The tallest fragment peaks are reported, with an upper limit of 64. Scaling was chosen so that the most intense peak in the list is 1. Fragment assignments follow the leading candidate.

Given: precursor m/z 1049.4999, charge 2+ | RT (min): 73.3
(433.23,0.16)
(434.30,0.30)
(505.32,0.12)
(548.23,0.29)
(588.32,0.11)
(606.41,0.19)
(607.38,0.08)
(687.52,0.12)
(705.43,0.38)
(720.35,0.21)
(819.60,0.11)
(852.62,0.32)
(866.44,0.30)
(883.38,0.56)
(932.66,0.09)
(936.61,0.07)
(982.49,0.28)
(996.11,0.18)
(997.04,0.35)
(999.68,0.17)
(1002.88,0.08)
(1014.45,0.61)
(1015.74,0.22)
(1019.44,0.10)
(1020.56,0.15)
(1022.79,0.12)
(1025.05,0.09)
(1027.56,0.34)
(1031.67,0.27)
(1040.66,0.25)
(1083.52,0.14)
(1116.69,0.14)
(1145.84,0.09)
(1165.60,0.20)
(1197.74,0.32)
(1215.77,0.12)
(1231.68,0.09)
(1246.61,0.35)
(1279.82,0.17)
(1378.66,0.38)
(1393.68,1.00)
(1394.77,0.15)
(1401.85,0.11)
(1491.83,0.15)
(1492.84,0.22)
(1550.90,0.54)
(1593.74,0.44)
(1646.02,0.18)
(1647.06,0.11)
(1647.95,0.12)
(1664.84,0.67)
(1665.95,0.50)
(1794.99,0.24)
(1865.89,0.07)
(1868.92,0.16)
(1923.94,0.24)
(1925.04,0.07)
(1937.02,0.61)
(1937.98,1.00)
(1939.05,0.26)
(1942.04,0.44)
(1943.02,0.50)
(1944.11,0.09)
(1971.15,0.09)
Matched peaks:
433.23 y3
548.23 y4
720.35 y6
883.38 y7
982.49 y8
1083.52 y9
1246.61 y10
1393.68 y11
1492.84 y12
1593.74 y13
1664.84 y14
434.30 b1
505.32 b2
606.41 b3
705.43 b4
852.62 b5
1015.74 b6
1116.69 b7
1215.77 b8
1378.66 b9
1550.90 b11
1794.99 b13
1923.94 b14
866.44 y7-NH3
588.32 b3-H2O
687.52 b4-H2O
1197.74 b8-H2O
1040.66 precursor-H2O^2
607.38 b3 13C
1394.77 y11 13C
1925.04 b14 13C
Hits:
  (+304.21)-EATVFYTVYGDDEER	high
Mods: a TMTpro tag on the N-terminus
Elemental formula: C87[13C]7H137N19[15N]2O33
Monoisotopic mass: 2096.9863 Da
Precursor error: -0.5 ppm
Matched intensity: 54%
Bonds covered: 13 of 14
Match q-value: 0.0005
Protein: Ribosome-binding factor A (rbfA, A0A5P2BH59)
Organism: Streptomyces venezuelae

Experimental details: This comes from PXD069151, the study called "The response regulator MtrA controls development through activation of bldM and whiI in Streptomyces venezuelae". Source organism: Streptomyces venezuelae. Sample conditions: strain: NRRL B-65442; material: mycelium from agar colonies; time: 5 days; mixed channels: wild type and mtrA deletion, each on MYM agar and R2YE agar; genome: NZ_CP018074.1. Protease for the digest: trypsin. Data were collected with CID fragmentation on Orbitrap Eclipse. Fragments were measured at unit resolution, so match them within 0.5 m/z.